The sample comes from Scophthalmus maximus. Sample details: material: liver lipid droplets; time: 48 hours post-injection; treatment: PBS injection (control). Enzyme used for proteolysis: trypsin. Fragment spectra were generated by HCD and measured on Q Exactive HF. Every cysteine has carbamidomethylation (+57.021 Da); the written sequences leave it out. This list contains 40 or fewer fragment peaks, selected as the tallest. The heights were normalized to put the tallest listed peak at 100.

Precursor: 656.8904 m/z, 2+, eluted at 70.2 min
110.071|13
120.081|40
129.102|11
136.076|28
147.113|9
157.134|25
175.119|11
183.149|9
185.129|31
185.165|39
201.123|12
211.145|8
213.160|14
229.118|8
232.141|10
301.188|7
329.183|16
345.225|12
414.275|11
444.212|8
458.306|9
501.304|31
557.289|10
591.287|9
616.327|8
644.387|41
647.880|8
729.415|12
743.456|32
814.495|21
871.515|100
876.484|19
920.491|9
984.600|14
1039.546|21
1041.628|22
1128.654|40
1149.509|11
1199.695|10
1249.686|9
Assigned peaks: y(1)+ +R = 175.119; y(2)+ +G = 232.141; y(3)+ +L = 345.225; y(4)+ +I = 458.306; y(5)+ +W = 644.387; y(6)+ +V = 743.456; y(7)+ +A = 814.495; y(8)+ +G = 871.515; y(9)+ +L = 984.600; y(10)+ +G = 1041.628; y(11)+ +S = 1128.654; y(12)+ +A = 1199.695; b(2)+ +LA = 185.129; b(4)+ +SG = 329.183; a(2)+ = 157.134; a(4)+ = 301.188; precursor-H2O++ = 647.880
Possible sequences:
#1 LASGLGAVWILGR: very strong, 99%
Modifications: none
Chemical formula: C61H101N17O15
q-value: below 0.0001
Probable second peptide in the scan: LVEEGFNPAHIGDPLYFLDPEKK [z=4] - y(1)+ = 147.113; b(2)+ = 213.160; y(4)+ = 501.304; y(5)+ = 616.327; y(6)+ = 729.415; y(7)+ = 876.484; y(8)+ = 1039.546; y(10)+ = 1249.686